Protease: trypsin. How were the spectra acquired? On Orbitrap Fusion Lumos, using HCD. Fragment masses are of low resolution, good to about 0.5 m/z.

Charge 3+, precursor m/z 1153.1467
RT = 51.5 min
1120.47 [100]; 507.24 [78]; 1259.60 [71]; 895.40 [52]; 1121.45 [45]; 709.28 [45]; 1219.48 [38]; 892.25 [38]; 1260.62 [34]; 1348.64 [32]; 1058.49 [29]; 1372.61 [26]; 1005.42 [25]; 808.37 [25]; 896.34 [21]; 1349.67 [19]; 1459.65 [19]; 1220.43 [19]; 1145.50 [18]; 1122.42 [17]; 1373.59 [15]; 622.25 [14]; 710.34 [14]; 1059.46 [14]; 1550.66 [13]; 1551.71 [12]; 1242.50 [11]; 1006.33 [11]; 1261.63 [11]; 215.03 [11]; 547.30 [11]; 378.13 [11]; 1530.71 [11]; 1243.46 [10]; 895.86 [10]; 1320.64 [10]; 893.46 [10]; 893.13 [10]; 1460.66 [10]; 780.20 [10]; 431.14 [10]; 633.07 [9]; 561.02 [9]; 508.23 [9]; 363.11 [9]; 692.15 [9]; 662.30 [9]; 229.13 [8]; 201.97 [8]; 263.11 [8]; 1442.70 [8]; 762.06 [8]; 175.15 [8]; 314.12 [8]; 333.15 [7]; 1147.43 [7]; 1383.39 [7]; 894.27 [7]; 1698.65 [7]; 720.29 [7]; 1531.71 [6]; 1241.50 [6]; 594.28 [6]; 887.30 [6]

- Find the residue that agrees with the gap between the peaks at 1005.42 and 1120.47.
  The observed gap, 115.05, agrees with the residue mass of aspartate (D), 115.03.

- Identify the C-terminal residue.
  Arginine (R).

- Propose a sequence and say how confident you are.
  RSSSEDDDLDVESDFDDASINSYSVSDGSTSR (prob. 0.99)

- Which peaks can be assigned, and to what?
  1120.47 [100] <b10>; 507.24 [78] <y5>; 1259.60 [71] <y12>; 895.40 [52] <y9>; 1121.45 [45] <b10 isotope>; 709.28 [45] <y7>; 1219.48 [38] <b11>; 892.25 [38] <b8>; 1260.62 [34] <y12 isotope>; 1348.64 [32] <b12>; 1058.49 [29] <y10>; 1372.61 [26] <y13>; 1005.42 [25] <b9>; 808.37 [25] <y8>; 896.34 [21] <?>; 1349.67 [19] <b12 isotope>; 1459.65 [19] <y14>; 1220.43 [19] <b11 isotope>; 1145.50 [18] <y11>; 1122.42 [17] <?>; 1373.59 [15] <y13 isotope>; 622.25 [14] <y6>; 710.34 [14] <y7 isotope>; 1059.46 [14] <y10 isotope>; 1550.66 [13] <b14>; 1551.71 [12] <b14 isotope>; 1242.50 [11] <y12-NH3>; 1006.33 [11] <b9 isotope>; 1261.63 [11] <?>; 215.03 [11] <?>; 547.30 [11] <b5>; 378.13 [11] <?>; 1530.71 [11] <y15>; 1243.46 [10] <y12-NH3 isotope>; 895.86 [10] <?>; 1320.64 [10] <?>; 893.46 [10] <?>; 893.13 [10] <b8 isotope>; 1460.66 [10] <y14 isotope>; 780.20 [10] <?>; 431.14 [10] <?>; 633.07 [9] <?>; 561.02 [9] <b10(2+)>; 508.23 [9] <y5 isotope>; 363.11 [9] <y3>; 692.15 [9] <?>; 662.30 [9] <b6>; 229.13 [8] <?>; 201.97 [8] <?>; 263.11 [8] <?>; 1442.70 [8] <y14-NH3>; 762.06 [8] <?>; 175.15 [8] <y1>; 314.12 [8] <b3-NH3>; 333.15 [7] <?>; 1147.43 [7] <precursor-H2O(3+)>; 1383.39 [7] <?>; 894.27 [7] <?>; 1698.65 [7] <?>; 720.29 [7] <?>; 1531.71 [6] <y15 isotope>; 1241.50 [6] <y12-H2O>; 594.28 [6] <?>; 887.30 [6] <?>

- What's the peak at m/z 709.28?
  The ion y7 gives the peak at m/z 709.28; it corresponds to the last 7 residues (SDGSTSR), charge 1+.